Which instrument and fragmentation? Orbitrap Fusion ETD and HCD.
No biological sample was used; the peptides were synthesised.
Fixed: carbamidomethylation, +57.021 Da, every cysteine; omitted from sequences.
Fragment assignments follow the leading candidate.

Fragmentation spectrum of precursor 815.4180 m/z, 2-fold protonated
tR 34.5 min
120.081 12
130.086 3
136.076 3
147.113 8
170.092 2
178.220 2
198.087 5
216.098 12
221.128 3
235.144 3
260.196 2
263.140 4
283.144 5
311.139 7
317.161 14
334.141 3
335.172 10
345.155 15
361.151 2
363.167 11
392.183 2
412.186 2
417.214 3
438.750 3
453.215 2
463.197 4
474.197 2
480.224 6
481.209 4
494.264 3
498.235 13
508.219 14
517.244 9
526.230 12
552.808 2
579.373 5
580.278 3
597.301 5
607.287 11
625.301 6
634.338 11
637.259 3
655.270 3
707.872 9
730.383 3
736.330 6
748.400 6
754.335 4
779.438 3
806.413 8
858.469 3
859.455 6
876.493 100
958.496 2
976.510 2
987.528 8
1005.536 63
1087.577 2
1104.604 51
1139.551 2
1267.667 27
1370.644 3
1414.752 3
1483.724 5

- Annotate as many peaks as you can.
    147.113 y1
  260.196 y2
  779.438 y6
  876.493 y7
  438.750 y7++
  1005.536 y8
  1104.604 y9
  552.808 y9++
  1267.667 y10
  634.338 y10++
  707.872 y11++
  216.098 b3
  363.167 b4
  526.230 b5
  625.301 b6
  754.335 b7
  1370.644 b12
  1483.724 b13
  130.086 y1-NH3
  987.528 y8-H2O
  494.264 y8-H2O++
  1087.577 y9-NH3
  198.087 b3-H2O
  345.155 b4-H2O
  508.219 b5-H2O
  607.287 b6-H2O
  736.330 b7-H2O
  335.172 a4
  498.235 a5
  597.301 a6
  806.413 prec-H2O++
  235.144 int YV-CO
  263.140 int YV
  283.144 int FY-CO
  311.139 int FY
  392.183 int YVE
  412.186 int TFY
  730.383 int PAERYI
  120.081 imm F
  136.076 imm Y

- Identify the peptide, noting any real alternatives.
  {"GGTFYVEPAERYIK": 0.99}

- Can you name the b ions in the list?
  b3, b4, b5, b6, b7, b12 and b13.

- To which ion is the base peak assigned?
  m/z 876.493, ion y7, the last 7 residues (PAERYIK), charge 1+.

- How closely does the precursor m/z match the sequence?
  Taking 815.4172 as the calculated m/z, the error equals +1.0 ppm.